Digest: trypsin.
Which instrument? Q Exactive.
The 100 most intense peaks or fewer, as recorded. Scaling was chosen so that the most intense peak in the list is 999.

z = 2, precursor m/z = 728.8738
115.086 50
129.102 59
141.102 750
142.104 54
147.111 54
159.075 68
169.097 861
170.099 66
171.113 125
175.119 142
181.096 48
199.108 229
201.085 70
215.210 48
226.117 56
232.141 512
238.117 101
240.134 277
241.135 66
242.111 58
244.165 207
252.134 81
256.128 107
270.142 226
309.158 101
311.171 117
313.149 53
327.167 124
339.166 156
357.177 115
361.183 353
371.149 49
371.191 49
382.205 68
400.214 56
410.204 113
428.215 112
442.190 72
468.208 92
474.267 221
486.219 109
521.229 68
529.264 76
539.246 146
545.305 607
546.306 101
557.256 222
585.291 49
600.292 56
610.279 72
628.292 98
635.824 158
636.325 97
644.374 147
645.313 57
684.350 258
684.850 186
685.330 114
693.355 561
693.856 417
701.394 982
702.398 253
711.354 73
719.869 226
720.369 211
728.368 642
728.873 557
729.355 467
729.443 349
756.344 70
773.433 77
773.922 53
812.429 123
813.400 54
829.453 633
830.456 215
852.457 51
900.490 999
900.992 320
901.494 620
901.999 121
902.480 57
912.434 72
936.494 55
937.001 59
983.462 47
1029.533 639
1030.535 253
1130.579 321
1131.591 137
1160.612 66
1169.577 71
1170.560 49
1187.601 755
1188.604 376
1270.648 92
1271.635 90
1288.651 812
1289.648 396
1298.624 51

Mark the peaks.
y(1) 175.119, y(2) 232.141, y(3) 361.183, y(4) 474.267, y(5) 545.305, y(6) 644.374, y(7) 701.394, y(8) 829.453, y(9) 900.490, y(10) 1029.533, y(11) 1130.579, y(12) 1187.601, y(13) 1288.651, y(14)^2 693.355, b(2) 169.097, b(3) 270.142, b(4) 327.167, b(5) 428.215, b(6) 557.256, b(7) 628.292, b(10) 912.434, y(8)-NH3 812.429, y(13)-H2O 1270.648, y(13)-H2O^2 635.824, y(14)-H2O^2 684.350, b(3)-H2O 252.134, b(4)-H2O 309.158, b(5)-H2O 410.204, b(6)-H2O 539.246, b(7)-H2O 610.279, a(2) 141.102, a(6) 529.264, precursor-H2O^2 719.869, precursor^2 728.873, internal-TG 159.075, internal-VA 171.113, internal-PT-H2O 181.096, internal-PT 199.108, internal-PTG-H2O 238.117, internal-PTG 256.128, internal-PTGT 357.177, internal-AIEG 371.191, internal-PTGTE 486.219, a(2) 13C 142.104, b(2) 13C 170.099, y(5) 13C 546.306, y(13)-H2O^2 13C 636.325, y(14)-H2O^2 13C 684.850, y(14)^2 13C 693.856, y(7) 13C 702.398, precursor-H2O^2 13C 720.369, y(8) 13C 830.456, y(9) 13C 901.494, y(10) 13C 1030.535, y(11) 13C 1131.591, y(12) 13C 1188.604, y(13) 13C 1289.648

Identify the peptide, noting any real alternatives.
APTGTEAQGVAIEGR (99%)

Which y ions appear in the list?
y1, y2, y3, y4, y5, y6, y7, y8, y9, y10, y11, y12, y13 and y14.

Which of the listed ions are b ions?
b2, b3, b4, b5, b6, b7 and b10.